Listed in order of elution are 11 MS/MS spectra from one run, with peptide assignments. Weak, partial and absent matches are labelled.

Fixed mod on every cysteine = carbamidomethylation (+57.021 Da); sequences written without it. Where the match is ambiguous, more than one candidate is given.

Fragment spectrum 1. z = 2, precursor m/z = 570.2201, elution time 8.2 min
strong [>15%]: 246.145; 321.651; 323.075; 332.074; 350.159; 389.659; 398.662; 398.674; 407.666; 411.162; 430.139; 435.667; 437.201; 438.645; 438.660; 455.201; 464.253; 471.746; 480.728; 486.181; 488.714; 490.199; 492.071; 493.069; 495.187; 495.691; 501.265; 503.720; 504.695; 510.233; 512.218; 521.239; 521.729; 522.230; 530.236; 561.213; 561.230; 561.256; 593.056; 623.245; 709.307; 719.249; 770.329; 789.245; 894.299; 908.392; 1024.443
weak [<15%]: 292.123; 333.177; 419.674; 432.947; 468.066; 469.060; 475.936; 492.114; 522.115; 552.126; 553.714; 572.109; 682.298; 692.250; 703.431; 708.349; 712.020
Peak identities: 561.213 (parent-H2O++) | 438.645 (b_7-H2O++) | 521.239 (parent-H3PO4++) | 495.691 (b_8-H2O++ iso1) | 894.299 (b_7) | 398.662 (b_7-H3PO4++) | 495.187 (b_8-H2O++) | 789.245 (b_6-H2O) | 486.181 (b_4-NH3) | 455.201 (b_8-H3PO4++) | 246.145 (y_2) | 333.177 (y_3) | 552.126 (int(CS(+79.97)HS))
Call: EGRCS(+79.97)HSLN (80%); EGRCSHS(+79.97)LN (5%)
These differ only in where the modification sits.
Protein: Survival motor neuron protein (SMN1, Q16637)

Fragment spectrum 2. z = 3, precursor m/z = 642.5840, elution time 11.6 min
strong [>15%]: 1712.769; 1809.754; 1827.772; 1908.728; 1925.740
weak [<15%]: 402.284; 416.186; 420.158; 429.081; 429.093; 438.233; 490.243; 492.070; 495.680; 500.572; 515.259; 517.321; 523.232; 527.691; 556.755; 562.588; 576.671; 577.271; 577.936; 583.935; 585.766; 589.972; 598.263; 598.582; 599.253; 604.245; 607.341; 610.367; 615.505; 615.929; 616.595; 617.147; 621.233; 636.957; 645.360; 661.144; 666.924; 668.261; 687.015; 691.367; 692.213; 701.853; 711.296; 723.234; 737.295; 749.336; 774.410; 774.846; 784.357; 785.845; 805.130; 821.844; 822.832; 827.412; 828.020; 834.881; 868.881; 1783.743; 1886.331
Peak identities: 1925.740 (parent) | 576.671 (b_9++) | 438.233 (y_7++) | 749.336 (y_12++) | 774.410 (y_6) | 645.360 (y_5) | 402.284 (y_3) | 527.691 (b_9-H3PO4++) | 429.081 (b_3)
Call: CTS(+79.97)PRSS(+79.97)DTEENVKR (40%); CTS(+79.97)PRS(+79.97)SDTEENVKR (30%); CT(+79.97)SPRSS(+79.97)DTEENVKR (10%); CT(+79.97)SPRS(+79.97)SDTEENVKR (5%); none of these (15%)
These differ only in where the modification sits.
Protein: Myc proto-oncogene protein (MYC, P01106)

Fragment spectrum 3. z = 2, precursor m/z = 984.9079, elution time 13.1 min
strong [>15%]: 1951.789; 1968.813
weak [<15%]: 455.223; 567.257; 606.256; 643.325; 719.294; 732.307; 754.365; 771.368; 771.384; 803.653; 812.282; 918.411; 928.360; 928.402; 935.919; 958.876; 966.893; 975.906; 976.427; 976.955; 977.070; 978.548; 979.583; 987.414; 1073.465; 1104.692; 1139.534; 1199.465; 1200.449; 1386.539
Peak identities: 1968.813 (parent) | 935.919 (parent-H3PO4++) | 975.906 (parent-H2O++) | 732.307 (y_6) | 455.223 (b_5) | 1139.534 (b_12-H3PO4) | 1386.539 (y_12) | 771.368 (b_8)
Call: QPASAQSTPSTT(+79.97)PHSS(+79.97)PK (20%); QPASAQSTPS(+79.97)TTPHSS(+79.97)PK (15%); QPASAQSTPSTT(+79.97)PHS(+79.97)SPK (5%); QPASAQSTPST(+79.97)TPHSS(+79.97)PK (5%); none of these (55%)
These differ only in where the modification sits.

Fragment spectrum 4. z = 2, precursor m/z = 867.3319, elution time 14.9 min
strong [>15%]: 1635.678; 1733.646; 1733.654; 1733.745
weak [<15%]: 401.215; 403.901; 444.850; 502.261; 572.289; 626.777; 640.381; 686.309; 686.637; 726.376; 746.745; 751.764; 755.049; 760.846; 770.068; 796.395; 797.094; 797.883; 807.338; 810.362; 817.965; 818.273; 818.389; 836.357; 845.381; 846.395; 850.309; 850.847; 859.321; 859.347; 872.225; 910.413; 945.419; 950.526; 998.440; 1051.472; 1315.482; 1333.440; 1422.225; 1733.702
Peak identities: 1733.654 (parent) | 502.261 (y_4) | 401.215 (y_3) | 1333.440 (b_12) | 910.413 (y_7)
Call: HS(+79.97)NSSSGSLT(+79.97)NTPER (10%); HSNS(+79.97)SSGSLT(+79.97)NTPER (5%); HSNSS(+79.97)SGSLT(+79.97)NTPER (5%); HS(+79.97)NSSSGS(+79.97)LTNTPER (5%); none of these (75%)
These differ only in where the modification sits.

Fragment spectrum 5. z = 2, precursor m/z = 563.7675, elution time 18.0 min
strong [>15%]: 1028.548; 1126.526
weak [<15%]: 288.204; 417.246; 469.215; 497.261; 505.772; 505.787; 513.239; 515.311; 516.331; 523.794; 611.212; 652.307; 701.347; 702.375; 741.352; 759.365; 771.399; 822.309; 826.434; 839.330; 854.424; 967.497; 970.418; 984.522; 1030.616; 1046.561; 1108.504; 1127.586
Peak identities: 1126.526 (parent) | 702.375 (y_6) | 839.330 (b_7) | 741.352 (b_7-H3PO4) | 417.246 (y_3) | 611.212 (b_5) | 288.204 (y_2) | 513.239 (b_5-H3PO4) | 822.309 (b_7-NH3) | 854.424 (b_8-H3PO4) | 970.418 (y_8) | 771.399 (y_7-H3PO4)
Call: RTS(+79.97)ADVEIR (80%); RT(+79.97)SADVEIR (10%)
These differ only in where the modification sits.
Protein: Helicase SRCAP (SRCAP, Q6ZRS2)

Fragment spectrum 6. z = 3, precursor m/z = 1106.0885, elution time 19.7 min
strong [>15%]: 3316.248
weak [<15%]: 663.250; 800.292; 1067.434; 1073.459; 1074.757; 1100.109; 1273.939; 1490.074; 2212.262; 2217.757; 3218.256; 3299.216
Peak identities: -
Call: unidentified

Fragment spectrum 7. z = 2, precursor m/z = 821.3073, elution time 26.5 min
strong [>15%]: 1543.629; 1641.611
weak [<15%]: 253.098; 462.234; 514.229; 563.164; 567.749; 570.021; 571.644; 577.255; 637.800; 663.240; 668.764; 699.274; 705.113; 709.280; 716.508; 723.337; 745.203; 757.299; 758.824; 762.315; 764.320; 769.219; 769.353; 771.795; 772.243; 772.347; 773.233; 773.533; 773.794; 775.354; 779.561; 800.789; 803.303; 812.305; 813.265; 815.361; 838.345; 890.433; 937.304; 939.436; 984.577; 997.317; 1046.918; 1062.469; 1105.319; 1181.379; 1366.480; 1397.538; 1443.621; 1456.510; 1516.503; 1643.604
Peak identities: 1641.611 (parent) | 577.255 (y_4) | 699.274 (b_12-H3PO4++) | 812.305 (parent-H2O++) | 462.234 (y_3) | 838.345 (b_8-H3PO4) | 1456.510 (y_11) | 1366.480 (b_11) | 1397.538 (b_12-H3PO4)
Call: KGSS(+79.97)TDIS(+79.97)EDWEK (25%); KGS(+79.97)STDIS(+79.97)EDWEK (20%); KGSST(+79.97)DIS(+79.97)EDWEK (20%); KGSS(+79.97)T(+79.97)DISEDWEK (10%); none of these (25%)
These differ only in where the modification sits.

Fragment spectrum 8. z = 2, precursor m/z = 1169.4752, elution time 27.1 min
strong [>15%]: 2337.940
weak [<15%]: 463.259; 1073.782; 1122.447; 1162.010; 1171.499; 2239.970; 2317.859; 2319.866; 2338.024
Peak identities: 2337.940 (parent) | 463.259 (y_5)
Call: RDDIEDGDS(+79.97)MISSATSDTGSAK (15%); RDDIEDGDSMIS(+79.97)SATSDTGSAK (15%); RDDIEDGDSMISS(+79.97)ATSDTGSAK (10%); RDDIEDGDSMISSATS(+79.97)DTGSAK (10%); none of these (50%)
These differ only in where the modification sits.

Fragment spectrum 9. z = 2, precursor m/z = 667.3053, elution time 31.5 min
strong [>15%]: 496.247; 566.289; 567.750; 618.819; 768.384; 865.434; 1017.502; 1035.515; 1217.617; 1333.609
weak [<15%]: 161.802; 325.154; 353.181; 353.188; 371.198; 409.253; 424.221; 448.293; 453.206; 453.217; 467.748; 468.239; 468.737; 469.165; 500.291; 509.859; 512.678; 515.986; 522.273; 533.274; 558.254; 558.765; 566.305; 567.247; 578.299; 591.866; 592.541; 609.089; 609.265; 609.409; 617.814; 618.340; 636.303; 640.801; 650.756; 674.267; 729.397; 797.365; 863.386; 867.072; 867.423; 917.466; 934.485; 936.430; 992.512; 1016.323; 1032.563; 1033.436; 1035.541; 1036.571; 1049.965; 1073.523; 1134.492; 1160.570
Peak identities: 566.289 (y_4) | 768.384 (y_6) | 567.750 (y_9++ iso1) | 865.434 (y_7) | 567.247 (y_9++) | 468.239 (b_5-H3PO4) | 469.165 (b_4) | 863.386 (b_8-H2O) | 453.206 (y_3)
Call: SITS(+79.97)PTTLYDR (80%); SIT(+79.97)SPTTLYDR (20%)
These differ only in where the modification sits.
Protein: Retinoblastoma-like protein 2 (RBL2, Q08999)

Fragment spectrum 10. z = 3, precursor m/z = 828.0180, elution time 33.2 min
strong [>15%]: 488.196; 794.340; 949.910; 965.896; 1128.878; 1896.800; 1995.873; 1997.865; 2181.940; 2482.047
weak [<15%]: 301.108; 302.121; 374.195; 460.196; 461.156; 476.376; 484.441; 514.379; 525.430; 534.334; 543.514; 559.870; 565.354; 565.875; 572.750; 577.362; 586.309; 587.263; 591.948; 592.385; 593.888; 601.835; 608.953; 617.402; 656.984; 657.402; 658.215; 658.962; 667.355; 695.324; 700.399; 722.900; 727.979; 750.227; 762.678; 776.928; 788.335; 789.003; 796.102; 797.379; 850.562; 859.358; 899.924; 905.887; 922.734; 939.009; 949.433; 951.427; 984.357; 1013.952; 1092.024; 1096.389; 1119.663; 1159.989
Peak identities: 1896.800 (y_18) | 2482.047 (parent) | 1995.873 (y_19) | 2181.940 (y_20) | 587.263 (y_11-H3PO4++) | 859.358 (b_8) | 899.924 (y_18-H3PO4++)
Call: DGQWVSDALPAAEGGS(+79.97)RDQEEGK (90%)
Mods: phosphorylation on S16; Share of listed intensity explained: 35%; Protein: Chromodomain-helicase-DNA-binding protein 1-like (CHD1L, Q86WJ1)

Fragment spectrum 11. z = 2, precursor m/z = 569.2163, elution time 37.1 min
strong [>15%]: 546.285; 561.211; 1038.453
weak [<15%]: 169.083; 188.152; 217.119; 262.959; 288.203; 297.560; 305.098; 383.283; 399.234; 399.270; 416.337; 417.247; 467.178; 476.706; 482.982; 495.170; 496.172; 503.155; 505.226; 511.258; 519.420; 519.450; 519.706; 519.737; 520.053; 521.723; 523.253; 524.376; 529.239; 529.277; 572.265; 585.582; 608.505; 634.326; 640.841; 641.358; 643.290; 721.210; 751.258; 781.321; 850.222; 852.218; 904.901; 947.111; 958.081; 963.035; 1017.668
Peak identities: 546.285 (y_4) | 399.234 (y_3-H2O) | 288.203 (y_2) | 850.222 (b_6) | 721.210 (b_5) | 417.247 (y_3)
Call: RTS(+79.97)S(+79.97)EELR (35%); RT(+79.97)SS(+79.97)EELR (30%); RT(+79.97)S(+79.97)SEELR (10%); none of these (25%)
These differ only in where the modification sits.

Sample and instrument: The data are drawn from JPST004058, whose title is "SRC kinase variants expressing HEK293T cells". organism=Homo sapiens. Conditions of this sample: strain: HEK293T; material: cell lysate; extract: TiO2 phosphopeptide enrichment. The digesting enzyme was trypsin.